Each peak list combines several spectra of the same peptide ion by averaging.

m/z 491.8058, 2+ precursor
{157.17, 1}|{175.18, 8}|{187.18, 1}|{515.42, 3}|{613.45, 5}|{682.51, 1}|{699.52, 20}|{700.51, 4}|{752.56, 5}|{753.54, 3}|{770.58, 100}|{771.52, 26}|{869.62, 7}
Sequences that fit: {"LVASPQVLR": "99%"}
Modified residues: none | Monoisotopic mass: 981.5971 Da | Share of listed intensity explained: 95% | Cleavages seen: 5 of 8
Identified fragments:
157.17  y1-H2O
175.18  y1
515.42  y4
682.51  y6-NH3
699.52  y6
700.51  y6 iso1
752.56  y7-H2O
770.58  y7
771.52  y7 iso1
869.62  y8

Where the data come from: Species sampled: Zea mays. Fragmentation = HCD. Expect fragment mass errors of up to 0.5 m/z.